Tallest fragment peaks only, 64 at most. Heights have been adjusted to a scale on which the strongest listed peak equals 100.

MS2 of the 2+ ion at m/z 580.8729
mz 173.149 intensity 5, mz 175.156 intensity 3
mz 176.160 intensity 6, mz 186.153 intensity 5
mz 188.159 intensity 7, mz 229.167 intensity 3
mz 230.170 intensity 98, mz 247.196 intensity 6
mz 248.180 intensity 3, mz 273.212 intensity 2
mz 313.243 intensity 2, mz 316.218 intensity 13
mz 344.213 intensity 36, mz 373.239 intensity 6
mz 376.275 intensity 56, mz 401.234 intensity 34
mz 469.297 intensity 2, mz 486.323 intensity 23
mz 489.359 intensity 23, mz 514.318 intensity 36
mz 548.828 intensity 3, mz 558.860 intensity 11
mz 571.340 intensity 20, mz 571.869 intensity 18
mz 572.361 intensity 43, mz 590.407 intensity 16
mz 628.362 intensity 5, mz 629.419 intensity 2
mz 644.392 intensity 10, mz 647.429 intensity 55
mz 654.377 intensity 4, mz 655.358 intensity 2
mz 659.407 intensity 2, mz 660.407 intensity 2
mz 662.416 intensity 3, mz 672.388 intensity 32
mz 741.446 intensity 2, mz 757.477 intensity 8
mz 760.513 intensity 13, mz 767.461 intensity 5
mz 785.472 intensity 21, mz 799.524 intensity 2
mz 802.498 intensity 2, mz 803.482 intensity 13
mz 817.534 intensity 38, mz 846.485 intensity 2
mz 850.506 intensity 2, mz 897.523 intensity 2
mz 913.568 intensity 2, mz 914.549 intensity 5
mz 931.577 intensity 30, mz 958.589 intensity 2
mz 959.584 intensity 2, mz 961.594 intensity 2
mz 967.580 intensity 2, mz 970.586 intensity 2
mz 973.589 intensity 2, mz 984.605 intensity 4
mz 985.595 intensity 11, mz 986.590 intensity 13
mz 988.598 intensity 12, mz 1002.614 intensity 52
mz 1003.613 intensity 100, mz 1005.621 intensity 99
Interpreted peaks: 376.275 is y1; 489.359 is y2; 590.407 is y3; 647.429 is y4; 760.513 is y5; 817.534 is y6; 344.213 is b1; 401.234 is b2; 514.318 is b3; 571.340 is b4; 672.388 is b5; 785.472 is b6; 629.419 is y4-H2O; 799.524 is y6-H2O; 654.377 is b5-H2O; 655.358 is b5-NH3; 767.461 is b6-H2O; 316.218 is a1; 373.239 is a2; 486.323 is a3; 644.392 is a5; 757.477 is a6; 571.869 is precursor-H2O(2+); 572.361 is precursor-NH3(2+); 230.170 is tag ion
Proposed peptides: {"(+229.16)-NGLGTLK(+229.16)": 0.99}
Modified residues: a TMT 6/10/11-plex tag on the N-terminus and a TMT 6/10/11-plex tag on K7; Molecular formula: C46[13C]8H95N11[15N]2O14; Theoretical neutral mass: 1159.7331 Da; Explained intensity: 59%; Bonds covered: 6 of 6; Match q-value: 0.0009; Protein match: Apolipophorins (apolpp, Q9V496); Residues: 2029-2035; Neutral mass: 1159.731 Da

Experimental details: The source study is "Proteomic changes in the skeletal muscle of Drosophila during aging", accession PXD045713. The material is from Drosophila melanogaster. The sample: run type: fraction series; strain: w1118; material: thorax (skeletal muscle), male; mixed conditions: age 1 week and 8 weeks; fraction: 2. The protease used was trypsin. Spectra were recorded on Orbitrap Fusion using HCD fragmentation.